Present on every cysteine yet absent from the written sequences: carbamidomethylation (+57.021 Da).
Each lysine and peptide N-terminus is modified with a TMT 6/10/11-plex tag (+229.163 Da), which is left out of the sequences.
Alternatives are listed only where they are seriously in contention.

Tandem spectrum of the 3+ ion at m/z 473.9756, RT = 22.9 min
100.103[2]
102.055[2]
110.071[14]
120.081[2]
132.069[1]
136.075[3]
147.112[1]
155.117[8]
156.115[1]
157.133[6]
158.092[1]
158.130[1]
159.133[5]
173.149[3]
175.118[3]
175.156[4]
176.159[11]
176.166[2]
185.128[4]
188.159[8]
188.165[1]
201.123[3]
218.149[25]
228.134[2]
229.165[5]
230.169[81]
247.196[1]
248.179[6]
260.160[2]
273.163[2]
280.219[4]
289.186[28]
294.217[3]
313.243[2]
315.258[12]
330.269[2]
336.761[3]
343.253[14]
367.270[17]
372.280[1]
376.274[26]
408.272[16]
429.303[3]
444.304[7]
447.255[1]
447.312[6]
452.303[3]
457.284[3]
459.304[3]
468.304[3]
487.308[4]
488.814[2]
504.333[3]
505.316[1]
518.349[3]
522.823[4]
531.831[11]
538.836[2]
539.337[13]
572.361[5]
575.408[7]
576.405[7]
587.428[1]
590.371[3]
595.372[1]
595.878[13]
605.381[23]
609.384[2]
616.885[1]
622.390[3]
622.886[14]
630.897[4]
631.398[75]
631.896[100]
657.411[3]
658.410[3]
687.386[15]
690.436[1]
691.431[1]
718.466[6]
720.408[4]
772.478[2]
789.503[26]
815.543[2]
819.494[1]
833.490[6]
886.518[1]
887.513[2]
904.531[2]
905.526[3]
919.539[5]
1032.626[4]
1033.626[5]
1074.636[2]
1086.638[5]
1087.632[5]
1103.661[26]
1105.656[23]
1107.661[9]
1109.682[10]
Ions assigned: 230.169 cleaved tag | 294.217 b1++ | 376.274 y1 | 408.272 b3++ | 429.303 y2-H2O | 447.312 y2 | 468.304 prec-NH3+++ | 487.308 b5++ | 518.349 y3 | 522.823 b6++ | 587.428 b1 | 605.381 y4 | 720.408 y5 | 815.543 b3 | 833.490 y6
Best match: KLDSAAK
Posterior probability: 90%
Calculated mass: 1418.9065 Da
Precursor mass error: -1.1 ppm
Matched intensity: 22%
Cleavages seen: 6 of 6
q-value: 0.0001
Protein: Dynactin subunit 1 (DCTN1, Q14203)
Protein positions: 979-985
Taxon: Homo sapiens
Measured neutral mass: 1418.905 Da

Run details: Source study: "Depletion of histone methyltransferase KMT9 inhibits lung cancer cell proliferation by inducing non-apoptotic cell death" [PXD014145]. The sample analysed here came from Homo sapiens. Sample details: strain: A549; material: cells; time: 3 days after transfection; medium: DMEM with 10% fetal calf serum; mixed conditions: siControl and siKMT9alpha knock-down, 4 replicates each. The protein sample was treated with trypsin for digestion. Acquisition: HCD on Q Exactive.